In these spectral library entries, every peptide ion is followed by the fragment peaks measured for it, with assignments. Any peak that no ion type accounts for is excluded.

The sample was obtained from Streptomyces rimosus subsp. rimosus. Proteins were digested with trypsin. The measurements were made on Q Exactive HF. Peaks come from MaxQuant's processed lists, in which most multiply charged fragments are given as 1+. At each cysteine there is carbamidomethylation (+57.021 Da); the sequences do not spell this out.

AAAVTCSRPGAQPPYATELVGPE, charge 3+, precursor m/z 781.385
214.12,20 "b3";
231.10,10 "int(TE)";
245.11,91 "y2";
284.13,12 "y3-H2O";
285.19,6 "a4";
302.14,69 "y3";
313.19,5 "b4";
358.18,8 "int(PPY)";
401.21,8 "y4";
429.21,15 "int(PPYA)";
530.26,8 "int(PPYAT)";
659.31,22 "int(PPYATE)";
817.40,29 "b8";
1042.52,10 "b11";
1142.58,17 "a12";
1170.57,100 "b12";
1267.62,6 "b13";
1598.78,13 "b16";
1941.96,9 "b19"
Confidence in the match: 99%

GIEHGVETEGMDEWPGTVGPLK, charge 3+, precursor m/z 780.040
357.25,6 "y3";
414.27,15 "y4";
513.34,5 "y5";
593.31,7 "b6";
671.41,12 "y7";
722.35,10 "b7";
750.45,5 "y8-H2O";
768.46,100 "y8";
952.44,8 "b9";
954.54,10 "y9";
1009.46,14 "b10";
1255.52,10 "b12";
1384.57,30 "b13"
Confidence in the match: 99%

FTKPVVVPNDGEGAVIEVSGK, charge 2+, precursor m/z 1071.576
197.13,8 "int(PV)";
230.15,6 "int(TK)";
291.17,10 "y3";
296.20,20 "int(PVV)";
390.24,7 "y4";
395.27,14 "int(PVVV)";
424.29,4 "int(KPVV)";
519.28,7 "y5";
573.34,4 "b5";
632.36,8 "y6";
654.40,4 "b6-H2O";
672.41,9 "b6";
731.43,4 "y7";
753.47,9 "b7-H2O";
771.47,21 "b7";
859.49,6 "y9";
1045.55,13 "y11";
1353.67,6 "y14-H2O";
1371.68,100 "y14";
1470.74,23 "y15";
1569.81,11 "y16";
1765.94,33 "y18";
1894.03,9 "y19"
Confidence in the match: 99%

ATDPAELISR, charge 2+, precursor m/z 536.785
86.10,37 "L/I immonium";
141.10,6 "int(PA-CO)";
145.10,15 "a2";
155.08,23 "b2-H2O";
169.10,10 "int(PA)";
173.09,12 "b2";
173.13,9 "int(IS-CO)";
175.12,23 "y1";
185.09,6 "int(DP-CO)";
201.12,25 "int(IS)";
213.09,5 "int(DP)";
262.15,5 "y2";
270.11,14 "b3-H2O";
375.24,8 "y3";
488.32,15 "y4";
617.36,21 "y5";
688.40,24 "y6";
785.45,100 "y7";
900.48,16 "y8"
Confidence in the match: 99%

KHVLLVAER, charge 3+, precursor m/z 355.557
84.08,30 "K-NH3 immonium";
86.10,100 "L/I immonium";
110.07,20 "H immonium";
112.09,10 "R-NH3 immonium";
158.09,10 "y1-NH3";
175.12,43 "y1";
237.13,7 "int(HV)";
249.14,5 "b2-NH3";
266.16,10 "b2";
304.16,8 "y2";
348.20,5 "b3-NH3";
365.23,14 "b3";
375.20,59 "y3";
474.27,41 "y4";
478.32,17 "b4";
563.40,8 "a5";
587.35,11 "y5";
591.40,10 "b5"
Confidence in the match: 99%

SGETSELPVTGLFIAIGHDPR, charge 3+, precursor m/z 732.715
169.13,11 "int(PV-CO)";
175.12,12 "y1";
187.07,4 "int(GE)";
197.13,6 "int(PV)";
201.12,3 "int(VT)";
213.09,4 "int(DP)";
217.08,3 "int(SE)";
231.10,4 "int(ET)";
255.14,4 "y2-NH3";
272.17,100 "y2";
274.10,10 "b3";
298.18,5 "int(PVT)";
300.12,6 "int(ETS-H2O)";
318.13,4 "int(ETS)";
355.20,3 "int(PVTG)";
375.15,6 "b4";
468.28,6 "int(PVTGL)";
573.21,5 "b6-H2O";
581.28,11 "y5";
615.35,6 "int(PVTGLF)";
686.29,3 "b7-H2O";
694.36,7 "y6";
765.40,15 "y7";
878.49,11 "y8";
1025.55,22 "y9";
1195.66,10 "y11";
1296.71,15 "y12";
1492.83,23 "y14"
Confidence in the match: 99%